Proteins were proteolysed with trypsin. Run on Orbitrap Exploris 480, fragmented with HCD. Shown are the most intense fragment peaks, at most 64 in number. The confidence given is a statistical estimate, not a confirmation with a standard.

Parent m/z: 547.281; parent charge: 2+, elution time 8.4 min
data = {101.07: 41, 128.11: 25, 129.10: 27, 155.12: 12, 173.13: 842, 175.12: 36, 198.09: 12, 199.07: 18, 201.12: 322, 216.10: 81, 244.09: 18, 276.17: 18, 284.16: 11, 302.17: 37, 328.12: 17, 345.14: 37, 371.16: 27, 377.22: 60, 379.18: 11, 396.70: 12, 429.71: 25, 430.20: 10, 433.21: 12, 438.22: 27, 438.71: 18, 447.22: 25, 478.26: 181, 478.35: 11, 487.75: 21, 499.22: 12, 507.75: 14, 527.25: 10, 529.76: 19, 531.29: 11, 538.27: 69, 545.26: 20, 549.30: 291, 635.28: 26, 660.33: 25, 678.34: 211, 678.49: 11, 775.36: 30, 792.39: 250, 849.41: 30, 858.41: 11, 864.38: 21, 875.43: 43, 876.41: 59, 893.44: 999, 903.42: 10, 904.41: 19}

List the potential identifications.
#1 TVTNEATTTR, 99%

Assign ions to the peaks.
a2 (173.13), y1 (175.12), internal-TN-H2O (198.09), b2 (201.12), internal-TN (216.10), internal-NE (244.09), y2 (276.17), b3-H2O (284.16), b3 (302.17), internal-TNE (345.14), y3 (377.22), y7++ (396.70), y8-H2O++ (438.22), y8-NH3++ (438.71), y8++ (447.22), y4 (478.26), y9-H2O++ (487.75), b5-H2O (527.25), y5-H2O (531.29), precursor-H2O++ (538.27), b5 (545.26), y5 (549.30), y6-H2O (660.33), y6 (678.34), y7-NH3 (775.36), y7 (792.39), y8-H2O (875.43), y8-NH3 (876.41), y8 (893.44)

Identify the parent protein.
Uncharacterized protein (C3Y92_16315, A0A4P6HNA9, Solidesulfovibrio carbinolicus), residues 42 to 51.

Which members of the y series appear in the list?
y1, y2, y3, y4, y5, y6, y7 and y8.

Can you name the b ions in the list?
b2, b3 and b5.

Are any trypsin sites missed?
Missed cleavages: none.